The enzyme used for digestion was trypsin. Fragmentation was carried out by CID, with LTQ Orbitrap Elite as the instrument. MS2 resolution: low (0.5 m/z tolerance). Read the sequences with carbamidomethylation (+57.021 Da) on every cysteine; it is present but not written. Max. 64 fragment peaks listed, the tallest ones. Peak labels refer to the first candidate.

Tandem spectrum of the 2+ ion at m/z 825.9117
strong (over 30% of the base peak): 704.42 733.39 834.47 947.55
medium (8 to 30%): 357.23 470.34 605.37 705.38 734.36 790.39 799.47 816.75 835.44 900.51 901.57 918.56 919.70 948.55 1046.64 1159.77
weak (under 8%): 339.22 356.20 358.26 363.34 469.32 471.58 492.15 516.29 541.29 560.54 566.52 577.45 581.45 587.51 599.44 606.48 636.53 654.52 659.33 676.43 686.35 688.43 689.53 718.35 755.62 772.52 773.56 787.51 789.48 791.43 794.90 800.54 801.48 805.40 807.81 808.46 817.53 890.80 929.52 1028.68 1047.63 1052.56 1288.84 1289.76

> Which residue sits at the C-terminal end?
R = arginine.

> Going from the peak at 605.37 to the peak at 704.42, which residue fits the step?
The gap equals 99.05 and corresponds to valine (V), which has a residue mass of 99.07.

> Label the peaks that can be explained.
733.39 (y7) | 834.47 (y8) | 947.55 (y9) | 1046.64 (y10) | 790.39 (y15++) | 605.37 (b6) | 704.42 (b7) | 918.56 (b9) | 929.52 (y9-H2O) | 1028.68 (y10-H2O) | 587.51 (b6-H2O) | 686.35 (b7-H2O) | 799.47 (b8-H2O) | 900.51 (b9-H2O) | 577.45 (a6) | 676.43 (a7) | 789.48 (a8) | 1159.77 (y11 or b12) | 816.75 (precursor-H2O++) | 606.48 (b6 M+1) | 705.38 (b7 M+1) | 734.36 (y7 M+1) | 800.54 (b8-H2O M+1) | 835.44 (y8 M+1) | 901.57 (b9-H2O M+1) | 919.70 (b9 M+1) | 948.55 (y9 M+1) | 1047.63 (y10 M+1)

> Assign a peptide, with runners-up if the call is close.
AYGAELVLTPGSEGMR (99%)

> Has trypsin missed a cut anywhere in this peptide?
No, none.